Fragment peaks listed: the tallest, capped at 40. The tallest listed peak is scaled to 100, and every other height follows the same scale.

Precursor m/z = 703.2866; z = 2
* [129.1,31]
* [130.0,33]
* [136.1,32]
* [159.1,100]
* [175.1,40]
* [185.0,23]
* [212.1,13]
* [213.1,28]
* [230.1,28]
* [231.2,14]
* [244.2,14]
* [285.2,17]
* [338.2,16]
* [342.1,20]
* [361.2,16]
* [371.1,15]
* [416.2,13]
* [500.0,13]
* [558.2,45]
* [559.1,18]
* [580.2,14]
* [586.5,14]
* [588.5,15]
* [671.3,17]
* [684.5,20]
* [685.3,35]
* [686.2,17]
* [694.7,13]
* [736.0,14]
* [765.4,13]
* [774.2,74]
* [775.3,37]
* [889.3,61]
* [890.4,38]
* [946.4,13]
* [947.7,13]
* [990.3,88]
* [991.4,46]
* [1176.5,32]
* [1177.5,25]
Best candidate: DNWTDSEGYYR
Estimated confidence: 99%
Next best: none found
Theoretical neutral mass: 1404.5582 Da; Intensity explained: 65%; Bond coverage: 7 of 10; Order not fixed by the main ion series: D1-N2, S6-E7, G8-Y9
Peak identities: Imm-Y = 136.1 | Imm-W = 159.1 | y1+ = 175.1 | b2-H2O+ = 212.1 | b2-NH3+ = 213.1 | b2+ = 230.1 | y2+ = 338.2 | b3+ = 416.2 | y4+ = 558.2 | y4+ iso1 = 559.1 | y6+ = 774.2 | y6+ iso1 = 775.3 | y7+ = 889.3 | y7+ iso1 = 890.4 | y8+ = 990.3 | y8+ iso1 = 991.4 | y9+ = 1176.5 | y9+ iso1 = 1177.5

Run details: Material from Xenopus laevis was analysed. Sample details: material: egg extract; extract: biotinylated H3.3 N-terminal tail peptide pull-down, streptavidin beads. Digestion of the proteins employed trypsin. Data were collected with HCD fragmentation on Orbitrap Fusion. Fragment m/z values are accurate only to about 0.5.